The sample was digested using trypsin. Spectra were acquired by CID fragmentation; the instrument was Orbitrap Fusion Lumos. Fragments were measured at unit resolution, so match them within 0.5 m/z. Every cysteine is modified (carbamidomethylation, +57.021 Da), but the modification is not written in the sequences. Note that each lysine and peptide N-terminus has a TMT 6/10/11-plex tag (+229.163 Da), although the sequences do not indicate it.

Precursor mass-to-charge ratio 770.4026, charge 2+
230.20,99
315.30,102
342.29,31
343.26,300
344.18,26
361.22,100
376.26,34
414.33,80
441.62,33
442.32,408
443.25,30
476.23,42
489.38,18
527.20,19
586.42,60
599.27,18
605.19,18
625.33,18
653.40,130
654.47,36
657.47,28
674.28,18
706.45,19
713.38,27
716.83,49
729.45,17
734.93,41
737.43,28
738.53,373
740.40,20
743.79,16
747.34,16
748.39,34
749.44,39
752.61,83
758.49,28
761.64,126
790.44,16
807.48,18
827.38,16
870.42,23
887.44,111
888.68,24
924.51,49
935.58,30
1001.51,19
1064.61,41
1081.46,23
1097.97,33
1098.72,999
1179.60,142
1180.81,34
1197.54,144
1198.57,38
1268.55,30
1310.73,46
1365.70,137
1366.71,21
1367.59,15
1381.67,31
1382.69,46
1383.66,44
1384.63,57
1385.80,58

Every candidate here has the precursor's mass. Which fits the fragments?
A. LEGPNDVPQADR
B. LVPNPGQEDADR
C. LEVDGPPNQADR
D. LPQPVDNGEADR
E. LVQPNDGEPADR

Select B (LVPNPGQEDADR). Matches among the b and y ions: 9 for A, 17 for B, 8 for C, 6 for D and 8 for E.

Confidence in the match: 99%
Peak assignments:
a1 315.30
b1 343.26
y3 361.22
a2 414.33
b2 442.32
b2 13C 443.25
y4 476.23
b4 653.40
b4 13C 654.47
precursor-H2O++ 761.64
b6 807.48
y8-NH3 870.42
y8 887.44
b7 935.58
b8 1064.61
y10-NH3 1081.46
y10 1098.72
b9 1179.60
y11 1197.54
y11 13C 1198.57
b11 1365.70
b11 13C 1366.71